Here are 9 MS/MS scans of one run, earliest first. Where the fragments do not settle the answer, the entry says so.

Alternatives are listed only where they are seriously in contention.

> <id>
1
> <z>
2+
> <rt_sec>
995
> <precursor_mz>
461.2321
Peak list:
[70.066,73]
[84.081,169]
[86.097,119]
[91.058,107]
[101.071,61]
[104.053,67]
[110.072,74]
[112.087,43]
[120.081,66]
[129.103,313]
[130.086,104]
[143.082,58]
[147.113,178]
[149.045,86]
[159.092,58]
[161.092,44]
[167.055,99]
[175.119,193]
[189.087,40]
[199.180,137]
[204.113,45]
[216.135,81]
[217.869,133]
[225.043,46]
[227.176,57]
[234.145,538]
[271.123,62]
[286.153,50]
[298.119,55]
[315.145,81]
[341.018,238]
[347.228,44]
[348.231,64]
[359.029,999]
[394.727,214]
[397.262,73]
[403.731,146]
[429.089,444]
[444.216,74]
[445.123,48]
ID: no confident match
Neutral mass: 920.450 Da

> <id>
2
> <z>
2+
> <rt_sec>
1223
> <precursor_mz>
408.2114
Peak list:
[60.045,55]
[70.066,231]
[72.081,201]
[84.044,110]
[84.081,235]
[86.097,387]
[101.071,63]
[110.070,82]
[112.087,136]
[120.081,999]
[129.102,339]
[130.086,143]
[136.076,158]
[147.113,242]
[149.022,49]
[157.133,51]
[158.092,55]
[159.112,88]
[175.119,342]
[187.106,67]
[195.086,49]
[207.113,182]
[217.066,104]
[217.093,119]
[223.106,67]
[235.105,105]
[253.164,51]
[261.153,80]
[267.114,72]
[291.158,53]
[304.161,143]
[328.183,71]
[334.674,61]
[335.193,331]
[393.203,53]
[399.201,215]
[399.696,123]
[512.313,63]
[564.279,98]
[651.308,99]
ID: unidentified
Neutral mass: 814.408 Da

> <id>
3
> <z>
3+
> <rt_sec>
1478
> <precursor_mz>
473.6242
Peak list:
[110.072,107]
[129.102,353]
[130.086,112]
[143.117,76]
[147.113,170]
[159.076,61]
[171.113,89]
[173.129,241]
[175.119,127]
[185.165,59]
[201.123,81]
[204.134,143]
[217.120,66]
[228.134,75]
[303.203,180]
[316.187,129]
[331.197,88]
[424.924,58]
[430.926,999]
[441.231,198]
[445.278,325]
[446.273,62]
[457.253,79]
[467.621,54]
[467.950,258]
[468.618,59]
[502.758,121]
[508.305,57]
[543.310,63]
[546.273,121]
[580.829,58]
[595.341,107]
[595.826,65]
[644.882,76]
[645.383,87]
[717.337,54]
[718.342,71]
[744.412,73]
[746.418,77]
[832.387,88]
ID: none found
Neutral mass: 1417.851 Da

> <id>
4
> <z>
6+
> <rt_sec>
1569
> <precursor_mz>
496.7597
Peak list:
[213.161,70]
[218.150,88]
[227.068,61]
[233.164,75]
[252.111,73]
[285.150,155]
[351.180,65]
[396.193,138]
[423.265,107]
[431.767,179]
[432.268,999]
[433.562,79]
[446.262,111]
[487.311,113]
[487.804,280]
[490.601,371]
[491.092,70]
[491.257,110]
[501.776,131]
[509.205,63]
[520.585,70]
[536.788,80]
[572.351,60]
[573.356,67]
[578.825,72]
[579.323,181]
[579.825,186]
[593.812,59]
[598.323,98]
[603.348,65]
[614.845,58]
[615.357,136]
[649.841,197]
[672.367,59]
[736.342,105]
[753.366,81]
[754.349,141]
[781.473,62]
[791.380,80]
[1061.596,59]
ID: unknown
Neutral mass: 2974.515 Da

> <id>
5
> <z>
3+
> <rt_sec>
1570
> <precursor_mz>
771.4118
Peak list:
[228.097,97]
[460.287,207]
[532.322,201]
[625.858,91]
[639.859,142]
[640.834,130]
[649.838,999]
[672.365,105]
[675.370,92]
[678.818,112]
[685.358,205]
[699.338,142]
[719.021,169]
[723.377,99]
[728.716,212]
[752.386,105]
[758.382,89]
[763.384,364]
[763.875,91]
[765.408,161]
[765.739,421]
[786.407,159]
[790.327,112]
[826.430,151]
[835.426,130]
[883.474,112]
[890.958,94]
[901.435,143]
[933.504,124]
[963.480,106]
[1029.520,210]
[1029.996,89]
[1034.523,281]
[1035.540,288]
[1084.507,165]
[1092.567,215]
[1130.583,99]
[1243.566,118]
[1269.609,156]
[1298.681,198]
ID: no confident match
Neutral mass: 2311.214 Da

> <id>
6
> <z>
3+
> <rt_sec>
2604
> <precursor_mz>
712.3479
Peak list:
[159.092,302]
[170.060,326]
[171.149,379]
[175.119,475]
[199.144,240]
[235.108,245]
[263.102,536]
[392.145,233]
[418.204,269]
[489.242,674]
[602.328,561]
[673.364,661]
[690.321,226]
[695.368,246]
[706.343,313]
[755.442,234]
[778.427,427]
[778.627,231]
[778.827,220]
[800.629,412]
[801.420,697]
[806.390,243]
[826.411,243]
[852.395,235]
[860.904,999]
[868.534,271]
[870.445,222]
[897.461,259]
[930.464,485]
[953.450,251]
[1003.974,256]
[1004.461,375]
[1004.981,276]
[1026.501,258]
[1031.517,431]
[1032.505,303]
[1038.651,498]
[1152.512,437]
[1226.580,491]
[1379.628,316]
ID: unknown
Neutral mass: 2134.022 Da
Seems to contain ions of: FDETEQALANER/2 at m/z 711.83, with 175.119 (y1), 263.102 (b2), 392.145 (b3), 418.204 (y3), 489.242 (y4), 602.328 (y5), 673.364 (y6), 801.420 (y7), 930.464 (y8), 1031.517 (y9)

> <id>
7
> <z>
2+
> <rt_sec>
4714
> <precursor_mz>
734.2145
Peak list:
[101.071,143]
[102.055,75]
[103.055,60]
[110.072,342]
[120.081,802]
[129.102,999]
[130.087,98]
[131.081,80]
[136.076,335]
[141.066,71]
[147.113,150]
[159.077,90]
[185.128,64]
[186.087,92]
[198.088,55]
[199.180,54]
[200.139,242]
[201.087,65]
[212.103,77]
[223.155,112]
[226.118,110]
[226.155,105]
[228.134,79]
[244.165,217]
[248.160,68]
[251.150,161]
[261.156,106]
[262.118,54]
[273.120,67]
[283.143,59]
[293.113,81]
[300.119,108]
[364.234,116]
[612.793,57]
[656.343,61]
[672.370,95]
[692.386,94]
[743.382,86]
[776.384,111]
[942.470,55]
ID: unknown
Neutral mass: 1466.414 Da

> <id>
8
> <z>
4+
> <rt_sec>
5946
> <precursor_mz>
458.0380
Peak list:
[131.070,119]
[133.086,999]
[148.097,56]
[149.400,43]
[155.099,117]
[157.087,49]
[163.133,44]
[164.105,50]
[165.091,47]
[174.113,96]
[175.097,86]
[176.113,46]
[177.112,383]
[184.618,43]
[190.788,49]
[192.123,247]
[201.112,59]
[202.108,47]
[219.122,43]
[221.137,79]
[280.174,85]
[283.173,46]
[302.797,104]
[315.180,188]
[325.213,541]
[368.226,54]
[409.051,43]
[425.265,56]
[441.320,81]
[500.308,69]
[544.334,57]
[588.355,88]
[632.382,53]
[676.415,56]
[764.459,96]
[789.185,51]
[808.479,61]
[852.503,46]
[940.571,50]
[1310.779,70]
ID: unidentified
Neutral mass: 1828.123 Da

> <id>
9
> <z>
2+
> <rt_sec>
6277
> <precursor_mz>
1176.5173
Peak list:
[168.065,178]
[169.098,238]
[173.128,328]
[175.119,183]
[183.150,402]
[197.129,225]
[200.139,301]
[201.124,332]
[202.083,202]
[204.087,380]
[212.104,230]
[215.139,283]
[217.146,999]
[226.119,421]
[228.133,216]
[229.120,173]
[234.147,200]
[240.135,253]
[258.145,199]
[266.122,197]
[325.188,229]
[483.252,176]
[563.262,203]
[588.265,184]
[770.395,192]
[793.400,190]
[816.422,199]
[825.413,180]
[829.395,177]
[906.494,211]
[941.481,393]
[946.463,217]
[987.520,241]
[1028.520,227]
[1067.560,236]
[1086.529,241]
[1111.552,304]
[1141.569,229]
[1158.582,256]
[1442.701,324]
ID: unknown
Neutral mass: 2351.020 Da

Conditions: Sampled organism(s): Mus musculus. Experimental condition: strain: NRAS-mutated mouse melanoma cells; material: cultured melanoma cells; medium: HAM F-12 with 10% fetal bovine serum; extract: anti-ARAF immunoprecipitation, on-bead tryptic digest. Digestion of the proteins employed trypsin. Measured on Q Exactive HF-X (HCD).